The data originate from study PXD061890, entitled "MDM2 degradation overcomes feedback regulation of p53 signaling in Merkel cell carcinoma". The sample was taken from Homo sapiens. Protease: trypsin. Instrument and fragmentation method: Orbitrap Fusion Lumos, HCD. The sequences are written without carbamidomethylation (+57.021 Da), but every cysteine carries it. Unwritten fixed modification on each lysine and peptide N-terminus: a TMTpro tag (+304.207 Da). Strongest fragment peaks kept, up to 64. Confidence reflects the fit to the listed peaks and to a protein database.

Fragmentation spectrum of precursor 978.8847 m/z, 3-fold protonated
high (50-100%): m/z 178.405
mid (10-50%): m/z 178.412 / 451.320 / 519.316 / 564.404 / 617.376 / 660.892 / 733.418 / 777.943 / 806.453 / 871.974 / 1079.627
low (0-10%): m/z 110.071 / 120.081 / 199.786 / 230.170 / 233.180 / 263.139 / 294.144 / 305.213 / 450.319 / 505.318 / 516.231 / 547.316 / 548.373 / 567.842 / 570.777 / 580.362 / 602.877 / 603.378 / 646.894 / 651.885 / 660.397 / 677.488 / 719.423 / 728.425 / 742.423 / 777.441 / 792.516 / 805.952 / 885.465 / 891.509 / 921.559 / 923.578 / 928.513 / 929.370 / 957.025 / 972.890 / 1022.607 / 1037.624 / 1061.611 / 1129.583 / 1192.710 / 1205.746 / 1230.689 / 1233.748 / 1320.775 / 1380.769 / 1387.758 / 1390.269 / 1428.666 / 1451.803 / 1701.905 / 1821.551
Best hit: KGENPVSYAGMLGTEDLLK - 0.99
Elemental formula: C112[13C]21H219N25[15N]6O39S; Theoretical neutral mass: 2933.6354 Da; Error: -1.1 ppm; Matched intensity: 57%; Cleavages seen: 16 of 18; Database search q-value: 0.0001
Marked peaks: {"305.21": "cleaved tag", "451.32": "y1", "519.32": "b4^2", "564.40": "y2", "567.84": "b5^2", "617.38": "b6^2", "651.89": "b7-H2O^2", "660.89": "b7^2", "677.49": "y3", "733.42": "b8-H2O^2", "742.42": "b8^2", "777.94": "b9^2", "792.52": "y4", "806.45": "b10^2", "871.97": "b11^2", "921.56": "y5", "923.58": "b3", "928.51": "b12^2", "957.03": "b13^2", "972.89": "precursor-H2O^3", "1022.61": "y6", "1037.62": "b4", "1061.61": "y7-H2O", "1079.63": "y7", "1129.58": "b16^2", "1192.71": "y8", "1205.75": "a6", "1233.75": "b6", "1320.78": "b7", "1380.77": "y10", "1451.80": "y11", "1701.91": "y13"}